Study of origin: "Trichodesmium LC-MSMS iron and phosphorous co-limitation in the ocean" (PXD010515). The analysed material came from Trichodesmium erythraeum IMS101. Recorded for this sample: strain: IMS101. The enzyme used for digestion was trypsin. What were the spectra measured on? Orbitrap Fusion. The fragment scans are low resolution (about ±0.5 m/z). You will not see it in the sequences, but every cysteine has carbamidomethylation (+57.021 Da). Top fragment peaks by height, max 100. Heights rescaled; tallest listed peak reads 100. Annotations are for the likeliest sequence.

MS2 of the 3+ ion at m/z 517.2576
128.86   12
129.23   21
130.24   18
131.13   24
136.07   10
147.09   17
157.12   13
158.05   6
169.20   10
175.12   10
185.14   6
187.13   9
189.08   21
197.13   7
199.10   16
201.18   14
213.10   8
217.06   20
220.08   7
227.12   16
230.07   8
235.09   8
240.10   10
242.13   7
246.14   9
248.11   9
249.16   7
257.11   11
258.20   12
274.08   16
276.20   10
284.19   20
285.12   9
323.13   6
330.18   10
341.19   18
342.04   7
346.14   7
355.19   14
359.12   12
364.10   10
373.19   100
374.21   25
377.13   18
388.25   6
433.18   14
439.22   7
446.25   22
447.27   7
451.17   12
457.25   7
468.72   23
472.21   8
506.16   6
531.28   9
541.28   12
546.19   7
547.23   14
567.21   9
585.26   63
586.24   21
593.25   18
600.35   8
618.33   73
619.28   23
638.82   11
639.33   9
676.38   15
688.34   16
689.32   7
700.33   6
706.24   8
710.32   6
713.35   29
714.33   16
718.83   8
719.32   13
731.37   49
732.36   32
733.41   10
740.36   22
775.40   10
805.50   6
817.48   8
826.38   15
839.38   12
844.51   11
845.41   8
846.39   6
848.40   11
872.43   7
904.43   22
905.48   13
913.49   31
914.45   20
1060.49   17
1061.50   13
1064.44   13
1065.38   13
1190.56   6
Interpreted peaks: y1 at 147.09; y3²⁺ at 187.13; a2 at 246.14; b2 at 274.08; y2 at 276.20; y3-H2O at 355.19; y3 at 373.19; y3 iso1 at 374.21; y8²⁺ at 457.25; b4-H2O at 472.21; y5-H2O at 567.21; y5 at 585.26; y5 iso1 at 586.24; y11²⁺ at 638.82; b6-H2O at 706.24; y6 at 713.35; y6 iso1 at 714.33; y12²⁺ at 719.32; y7 at 826.38; y8 at 913.49; y8 iso1 at 914.45; y9 at 1060.49; y9 iso1 at 1061.50
Interpretation: LCSEFSIKPDPEK (99%)
PTMs: only the fixed ones | Chemical formula: C68H108N16O23S | Precursor error: +1.0 ppm | Matched intensity: 32% | Cleavages seen: 10 of 12 | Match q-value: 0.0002 | Observed mass: 1548.751 Da | Stretches of unproven order: S3-E4, P9-D10